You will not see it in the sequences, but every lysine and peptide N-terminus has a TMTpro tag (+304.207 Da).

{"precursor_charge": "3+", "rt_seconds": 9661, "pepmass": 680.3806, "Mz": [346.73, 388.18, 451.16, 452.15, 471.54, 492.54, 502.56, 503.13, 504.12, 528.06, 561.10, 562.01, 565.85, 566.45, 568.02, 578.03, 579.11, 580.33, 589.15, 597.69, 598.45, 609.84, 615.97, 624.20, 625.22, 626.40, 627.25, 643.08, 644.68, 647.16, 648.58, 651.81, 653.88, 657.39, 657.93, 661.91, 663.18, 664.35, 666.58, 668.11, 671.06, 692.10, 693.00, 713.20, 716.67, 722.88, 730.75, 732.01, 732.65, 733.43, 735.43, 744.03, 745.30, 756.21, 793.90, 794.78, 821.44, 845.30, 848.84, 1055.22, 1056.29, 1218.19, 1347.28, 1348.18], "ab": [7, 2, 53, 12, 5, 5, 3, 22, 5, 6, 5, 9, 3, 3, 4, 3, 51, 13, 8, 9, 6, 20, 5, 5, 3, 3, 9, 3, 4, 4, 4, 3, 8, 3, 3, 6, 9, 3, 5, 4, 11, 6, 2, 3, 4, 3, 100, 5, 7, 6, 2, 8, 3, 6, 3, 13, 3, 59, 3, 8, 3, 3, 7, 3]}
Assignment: YDYVPLYEIQK
Probability correct: 0.99
Runners-up: none close
Formula: C85[13C]14H149N15[15N]4O26
Share of listed intensity explained: 62%
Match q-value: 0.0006
Observed mass: 2038.120 Da
Residues whose order the peaks leave open: Y1-Y3
Identified fragments: 451.16 (y1); 452.15 (y1 isotope); 471.54 (b5++); 492.54 (y5++); 528.06 (b6++); 561.10 (y2-H2O); 562.01 (y2-NH3); 579.11 (y2); 589.15 (y7-NH3++ or y7-H2O++); 597.69 (y7++); 609.84 (b7++); 647.16 (y8++); 692.10 (y3); 693.00 (y3 isotope); 730.75 (b9++); 794.78 (b10++); 821.44 (y4); 845.30 (b4); 1055.22 (b6); 1056.29 (b6 isotope)

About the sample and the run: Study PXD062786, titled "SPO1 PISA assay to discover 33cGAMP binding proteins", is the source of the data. Derived from Bacillus phage SPO1. The sample: material: phage-infected cell lysate; extract: soluble protein after heat treatment (PISA); multiplexed conditions: buffer control, 3′3′-cGAMP 200 µM, 3′3′-cGG 200 µM; heat gradient 48–58 °C. Protein cleavage by trypsin. Instrument used: Orbitrap Eclipse. Fragmentation used: CID. Fragment masses are of low resolution, good to about 0.5 m/z.